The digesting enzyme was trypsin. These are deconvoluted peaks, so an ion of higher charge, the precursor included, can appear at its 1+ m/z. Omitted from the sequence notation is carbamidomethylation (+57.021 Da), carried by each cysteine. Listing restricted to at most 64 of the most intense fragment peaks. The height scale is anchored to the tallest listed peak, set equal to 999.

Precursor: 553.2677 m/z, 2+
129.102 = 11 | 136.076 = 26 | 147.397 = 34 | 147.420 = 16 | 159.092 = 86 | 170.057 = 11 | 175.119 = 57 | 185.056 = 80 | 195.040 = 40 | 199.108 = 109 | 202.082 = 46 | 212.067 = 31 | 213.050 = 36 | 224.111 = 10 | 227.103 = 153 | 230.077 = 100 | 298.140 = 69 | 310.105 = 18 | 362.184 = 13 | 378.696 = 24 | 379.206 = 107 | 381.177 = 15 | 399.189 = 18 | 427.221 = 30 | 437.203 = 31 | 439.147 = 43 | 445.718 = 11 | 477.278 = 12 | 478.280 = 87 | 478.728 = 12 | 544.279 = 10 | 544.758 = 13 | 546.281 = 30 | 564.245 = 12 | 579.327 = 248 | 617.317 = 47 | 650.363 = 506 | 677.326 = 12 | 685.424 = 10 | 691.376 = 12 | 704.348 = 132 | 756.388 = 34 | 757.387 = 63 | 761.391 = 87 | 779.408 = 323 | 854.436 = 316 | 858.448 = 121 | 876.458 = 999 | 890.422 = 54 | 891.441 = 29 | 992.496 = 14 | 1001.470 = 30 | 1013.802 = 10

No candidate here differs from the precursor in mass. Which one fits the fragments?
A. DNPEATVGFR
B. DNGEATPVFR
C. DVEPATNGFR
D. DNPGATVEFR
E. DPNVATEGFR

Answer: A, DNPEATVGFR. The counts of b and y ions that match are 8 for A, 3 for B, 3 for C, 4 for D and 3 for E.

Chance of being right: 99%
Marked peaks:
175.119: y(1)
199.108: internal PE-CO
202.082: a(2)
212.067: b(2)-H2O
213.050: b(2)-NH3
227.103: internal PE
230.077: b(2)
298.140: internal PEA
310.105: b(3)-NH3
362.184: y(3)-NH3
379.206: y(3)
399.189: internal PEAT
439.147: b(4)-NH3
478.280: y(4)
544.758: precursor-NH3++
579.327: y(5)
650.363: y(6)
761.391: y(7)-H2O
779.408: y(7)
858.448: y(8)-H2O
876.458: y(8)